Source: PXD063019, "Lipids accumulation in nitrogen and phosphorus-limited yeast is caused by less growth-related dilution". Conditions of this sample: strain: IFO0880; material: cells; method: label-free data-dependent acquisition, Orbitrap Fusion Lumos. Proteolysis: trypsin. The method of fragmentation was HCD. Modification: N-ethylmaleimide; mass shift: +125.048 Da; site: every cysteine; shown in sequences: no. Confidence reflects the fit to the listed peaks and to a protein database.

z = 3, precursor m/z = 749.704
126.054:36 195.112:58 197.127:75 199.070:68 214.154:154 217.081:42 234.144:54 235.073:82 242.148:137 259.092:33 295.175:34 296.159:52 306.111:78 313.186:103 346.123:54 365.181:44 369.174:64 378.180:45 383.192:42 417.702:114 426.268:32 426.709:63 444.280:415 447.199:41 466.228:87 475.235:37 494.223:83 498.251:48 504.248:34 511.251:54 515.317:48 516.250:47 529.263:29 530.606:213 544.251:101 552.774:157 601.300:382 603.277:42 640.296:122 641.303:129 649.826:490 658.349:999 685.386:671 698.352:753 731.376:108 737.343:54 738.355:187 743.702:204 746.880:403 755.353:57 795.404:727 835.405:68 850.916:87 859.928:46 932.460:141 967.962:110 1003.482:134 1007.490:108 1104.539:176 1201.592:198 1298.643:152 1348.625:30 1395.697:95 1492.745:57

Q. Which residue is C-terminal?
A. R = arginine.

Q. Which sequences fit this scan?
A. {"QLASEEPPPPPPPHDPPTTSR": 0.99}

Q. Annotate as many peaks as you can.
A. 195.11 (int PP), 199.07 (int SE-H2O), 214.15 (a2), 217.08 (int SE), 242.15 (b2), 259.09 (int EE), 295.18 (b3-H2O), 296.16 (b3-NH3), 313.19 (b3), 346.12 (int SEE), 383.19 (b4-NH3), 447.20 (int PPHD), 504.25 (y9++), 511.25 (b5-H2O), 529.26 (b5), 544.25 (int PPPHD), 552.77 (y10++), 601.30 (y11++), 640.30 (b6-H2O), 641.30 (int PPPPHD), 649.83 (y12++), 658.35 (y6), 698.35 (y13++), 737.34 (b7-H2O), 743.70 (precursor-H2O+++), 746.88 (y14++), 755.35 (b7), 795.40 (y15++), 850.92 (y16-H2O++), 859.93 (y16++), 967.96 (y18++), 1003.48 (y19++), 1007.49 (y9), 1104.54 (y10), 1201.59 (y11), 1298.64 (y12), 1395.70 (y13), 1492.75 (y14)

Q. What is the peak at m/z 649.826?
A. The m/z 649.826 peak is y12++, meaning the last 12 residues (PPPPHDPPTTSR), charge 2+.

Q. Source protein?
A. BY PROTMAP: gi|472584852|gb|EMS22427.1| guanine nucleotide exchange factor Vps9 [Rhodosporidium toruloides NP11] (FGENESH: predicted gene_18.45, A0A0K3CRA5, Rhodotorula toruloides), residues 616 to 636.

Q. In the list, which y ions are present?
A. y6, y9, y10, y11, y12, y13, y14, y15, y16, y18 and y19.